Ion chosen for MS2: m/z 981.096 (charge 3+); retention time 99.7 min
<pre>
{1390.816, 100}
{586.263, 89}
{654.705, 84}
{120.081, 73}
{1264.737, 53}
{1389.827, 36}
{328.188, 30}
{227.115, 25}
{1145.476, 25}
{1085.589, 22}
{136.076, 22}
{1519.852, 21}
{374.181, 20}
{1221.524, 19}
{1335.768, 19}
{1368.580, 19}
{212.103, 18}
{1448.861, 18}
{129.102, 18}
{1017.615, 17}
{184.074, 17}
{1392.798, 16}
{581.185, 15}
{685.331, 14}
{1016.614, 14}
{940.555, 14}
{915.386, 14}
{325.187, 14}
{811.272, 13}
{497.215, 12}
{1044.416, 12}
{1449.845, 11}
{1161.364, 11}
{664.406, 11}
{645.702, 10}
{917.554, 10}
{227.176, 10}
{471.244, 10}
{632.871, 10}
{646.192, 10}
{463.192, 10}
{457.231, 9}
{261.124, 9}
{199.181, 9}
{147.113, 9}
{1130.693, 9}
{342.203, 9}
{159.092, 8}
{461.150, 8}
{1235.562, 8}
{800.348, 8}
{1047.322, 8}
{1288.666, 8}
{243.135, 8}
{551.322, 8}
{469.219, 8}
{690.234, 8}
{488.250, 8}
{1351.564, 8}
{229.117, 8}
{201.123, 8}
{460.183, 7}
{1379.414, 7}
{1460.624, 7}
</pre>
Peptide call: SGFGNPFGDDLGGFLTDVTEDDVPDFHA (probable, 90%)
Modifications: none; Elemental formula: C131H181N31O47; Calculated mass: 2940.2726 Da; Matched intensity: 31%; Protein match: Fibrinogen C-terminal domain-containing protein (fga, A0A8C4DM08); Organism: Dicentrarchus labrax; Cleavage: one end was not made by the enzyme
What each peak is: y5+ (586.263) | immonium F (120.081) | y2+ (227.115) | y10+ (1145.476) | y3+ (374.181) | b13+ (1221.524) | b14+ (1368.580) | y6+ (685.331) | y8+ (915.386) | int. PDFH (497.215) | y9+ (1044.416) | b5+ (463.192) | int. TEDD (461.150) | y7+ (800.348) | b14-NH3+ (1351.564) | y13+ (1460.624)

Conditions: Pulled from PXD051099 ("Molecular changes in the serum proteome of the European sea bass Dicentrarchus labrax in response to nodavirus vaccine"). Sample from Dicentrarchus labrax. Recorded for this sample: material: blood serum. Protease: trypsin. The mass spectrometer used for acquisition was Orbitrap Exploris 480.